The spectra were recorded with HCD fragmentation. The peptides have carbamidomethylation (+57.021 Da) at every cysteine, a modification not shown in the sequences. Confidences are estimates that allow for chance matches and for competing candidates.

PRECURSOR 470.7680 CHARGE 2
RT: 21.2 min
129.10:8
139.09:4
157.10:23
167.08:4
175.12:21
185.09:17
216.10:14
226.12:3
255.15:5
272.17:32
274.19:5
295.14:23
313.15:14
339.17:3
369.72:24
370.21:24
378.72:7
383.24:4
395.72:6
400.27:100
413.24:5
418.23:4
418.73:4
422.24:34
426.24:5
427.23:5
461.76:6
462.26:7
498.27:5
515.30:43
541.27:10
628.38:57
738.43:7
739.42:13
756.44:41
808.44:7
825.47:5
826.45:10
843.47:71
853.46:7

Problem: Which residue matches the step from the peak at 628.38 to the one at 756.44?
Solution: The step is 128.06; glutamine (Q) has residue mass 128.06 and matches it.

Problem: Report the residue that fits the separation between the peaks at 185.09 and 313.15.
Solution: The step is 128.06; glutamine (Q) has residue mass 128.06 and matches it.

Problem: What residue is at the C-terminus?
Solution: It is arginine (R).

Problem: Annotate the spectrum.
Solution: 175.12 (y1) | 272.17 (y2) | 400.27 (y3) | 515.30 (y4) | 628.38 (y5) | 756.44 (y6) | 378.72 (y6^2) | 843.47 (y7) | 422.24 (y7^2) | 185.09 (b2) | 313.15 (b3) | 426.24 (b4) | 541.27 (b5) | 255.15 (y2-NH3) | 383.24 (y3-NH3) | 498.27 (y4-NH3) | 738.43 (y6-H2O) | 739.42 (y6-NH3) | 369.72 (y6-H2O^2) | 370.21 (y6-NH3^2) | 825.47 (y7-H2O) | 826.45 (y7-NH3) | 413.24 (y7-H2O^2) | 167.08 (b2-H2O) | 295.14 (b3-H2O) | 157.10 (a2) | 461.76 (parent-H2O^2) | 216.10 (int. SQ)

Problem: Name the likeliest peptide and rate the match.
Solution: PSQLDKPR - 99%

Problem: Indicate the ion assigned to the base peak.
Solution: The ion observed at m/z 400.27 is y3. It represents the last 3 residues (KPR), charge 1+.

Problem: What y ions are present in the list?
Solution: y1, y2, y3, y4, y5, y6 and y7.

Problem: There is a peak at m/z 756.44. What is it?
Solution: At m/z 756.44: y6, corresponding to the last 6 residues (QLDKPR), charge 1+.

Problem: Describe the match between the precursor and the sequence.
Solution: Expected m/z 470.7642; deviation +8.1 ppm.